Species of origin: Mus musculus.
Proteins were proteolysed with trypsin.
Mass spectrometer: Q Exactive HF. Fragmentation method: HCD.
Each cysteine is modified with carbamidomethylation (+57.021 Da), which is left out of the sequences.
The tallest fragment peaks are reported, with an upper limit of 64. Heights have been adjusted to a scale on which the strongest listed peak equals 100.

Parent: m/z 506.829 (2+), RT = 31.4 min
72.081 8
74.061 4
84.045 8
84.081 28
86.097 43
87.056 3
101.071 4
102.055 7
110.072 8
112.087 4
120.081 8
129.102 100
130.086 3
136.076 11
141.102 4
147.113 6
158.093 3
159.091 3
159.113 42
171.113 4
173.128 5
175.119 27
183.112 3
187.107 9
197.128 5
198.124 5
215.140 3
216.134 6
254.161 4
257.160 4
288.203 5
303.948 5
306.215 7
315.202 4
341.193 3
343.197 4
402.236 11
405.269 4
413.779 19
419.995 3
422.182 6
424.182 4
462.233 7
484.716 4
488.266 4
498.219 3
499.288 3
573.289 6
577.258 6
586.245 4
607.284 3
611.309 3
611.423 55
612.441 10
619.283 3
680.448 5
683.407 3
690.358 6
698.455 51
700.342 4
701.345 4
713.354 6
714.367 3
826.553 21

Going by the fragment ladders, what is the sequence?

The 2+ precursor ion, m/z 506.829, has neutral mass 1011.643 Da.

y ions: C-terminus first, starting mass water plus a proton (19.018):
y1 175.119: +156.101 = R
y2 288.203: +113.084 = L/I
y? 611.423: +323.220 = residues left unassigned
y? 698.455: +87.032 = S
y? 826.553: +128.098 = K
From the last y ion up to MH+: 186.10 = a gap that may be W, or S + V (this step gives no order)

Starting from a proton (1.007), the b series reads from the N-terminus:
b2 187.107: +186.100 = a gap that may be S + V (this step gives no order)
b3 315.202: +128.095 = K
b4 402.236: +87.034 = S
b5 499.288: +97.052 = P

b 499.288 plus y 288.203 differs from the neutral mass plus two protons by 226.17 = possibly L/I + L/I

Partial sequence: (186.100 Da)KSP(226.17 Da)LR. I and L are not distinguished.

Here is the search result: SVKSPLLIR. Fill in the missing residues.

186.100: SV, 186.100 by calculation
226.17: LL, 226.168 by calculation
The peptide's calculated mass is 1011.644 Da.

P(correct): 99%
Matched peaks:
mz,ion
72.081,imm(V)
84.081,imm(K-NH3)
86.097,imm(L/I)
112.087,imm(R-NH3)
158.093,y1-NH3
159.113,a2
175.119,y1
187.107,b2
198.124,int(KS-H2O)
216.134,int(KS)
288.203,y2
306.215,y5++
315.202,b3
402.236,b4
405.269,y7-NH3++
413.779,y7++
499.288,b5
611.423,y5
680.448,y6-H2O
698.455,y6
826.553,y7